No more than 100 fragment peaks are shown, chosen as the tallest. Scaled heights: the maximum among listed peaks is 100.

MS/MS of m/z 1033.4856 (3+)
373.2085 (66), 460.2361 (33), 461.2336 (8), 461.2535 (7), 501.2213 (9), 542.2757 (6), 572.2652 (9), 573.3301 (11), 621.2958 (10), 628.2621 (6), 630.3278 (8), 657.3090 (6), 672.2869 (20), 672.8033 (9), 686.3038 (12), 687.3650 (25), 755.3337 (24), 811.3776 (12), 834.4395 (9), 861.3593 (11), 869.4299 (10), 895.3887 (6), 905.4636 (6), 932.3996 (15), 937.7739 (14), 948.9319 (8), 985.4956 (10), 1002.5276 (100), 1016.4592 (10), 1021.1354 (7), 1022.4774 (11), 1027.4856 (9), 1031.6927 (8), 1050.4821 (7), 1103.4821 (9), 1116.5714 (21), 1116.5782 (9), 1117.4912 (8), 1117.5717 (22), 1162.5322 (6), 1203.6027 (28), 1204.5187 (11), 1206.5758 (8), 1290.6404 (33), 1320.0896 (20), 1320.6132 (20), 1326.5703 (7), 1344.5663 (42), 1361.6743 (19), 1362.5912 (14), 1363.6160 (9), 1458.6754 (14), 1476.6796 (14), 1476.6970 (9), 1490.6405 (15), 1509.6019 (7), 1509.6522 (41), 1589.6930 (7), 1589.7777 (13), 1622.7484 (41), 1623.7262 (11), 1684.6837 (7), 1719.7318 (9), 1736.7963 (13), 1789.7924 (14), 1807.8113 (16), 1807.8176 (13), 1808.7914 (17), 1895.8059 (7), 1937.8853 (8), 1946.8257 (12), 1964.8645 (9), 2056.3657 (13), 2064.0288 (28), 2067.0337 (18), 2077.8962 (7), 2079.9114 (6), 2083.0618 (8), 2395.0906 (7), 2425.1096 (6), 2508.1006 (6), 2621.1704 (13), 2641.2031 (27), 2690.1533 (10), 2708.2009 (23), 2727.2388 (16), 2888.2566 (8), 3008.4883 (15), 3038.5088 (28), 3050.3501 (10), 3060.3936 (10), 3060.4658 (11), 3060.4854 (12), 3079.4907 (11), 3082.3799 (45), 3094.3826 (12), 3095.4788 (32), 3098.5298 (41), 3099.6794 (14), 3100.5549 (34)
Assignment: IADSNAN(+0.98)SSAANSSAFIDASSNPAFNLSPEK (85%) / IADSN(+0.98)ANSSAANSSAFIDASSNPAFNLSPEK (10%)
Same sequence; the site is what is uncertain.
Modified residues: deamidation on N7; Molecular formula: C130H200N36O52; Mass error: +7.7 ppm; Matched intensity: 47%; Bond coverage: 21 of 30; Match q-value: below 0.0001; Protein match: Uncharacterized protein (D1632_06710, A0A3M7LAU8); Organism: Chryseobacterium nematophagum; Observed mass: 3097.435 Da
Peak labels (top candidate): 373.2085 y_3 +PEK | 460.2361 y_4 +S | 573.3301 y_5 +L | 687.3650 y_6 +N | 834.4395 y_7 +F | 905.4636 y_8 +A | 1002.5276 y_9 +P | 1116.5714 y_10 +N | 1203.6027 y_11 +S | 1290.6404 y_12 +S | 1361.6743 y_13 +A | 1476.6970 y_14 +D | 1589.7777 y_15 +I | 1206.5758 y_24(2+) | 501.2213 b_5 | 572.2652 b_6 +A | 861.3593 b_9 +N(+0.98)SS | 932.3996 b_10 +A | 1117.4912 b_12 +AN | 1204.5187 b_13 +S | 1362.5912 b_15 +SA | 1509.6522 b_16 +F | 1622.7484 b_17 +I | 1808.7914 b_19 +DA | 1895.8059 b_20 +S | 985.4956 y_9-NH3 | 1458.6754 y_14-H2O | 2395.0906 y_24-NH3 | 1344.5663 b_15-H2O | 1719.7318 b_18-H2O | 1964.8645 b_21-H2O | 2079.9114 b_22-NH3 | 2508.1006 b_26-H2O | 2621.1704 b_27-H2O | 2708.2009 b_28-H2O | 1027.4856 prec-H2O(3+) | 630.3278 internal-PAFNLS | 1117.5717 y_10 isotope

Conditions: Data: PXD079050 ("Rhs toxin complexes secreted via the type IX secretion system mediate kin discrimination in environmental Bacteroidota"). The sample was prepared from Chryseobacterium nematophagum. Conditions of this sample: material: culture supernatant (secreted proteins); genotype: wild type; time: overnight culture; extract: TCA precipitation. The digest was prepared with trypsin. Note that the instrument was timsTOF HT.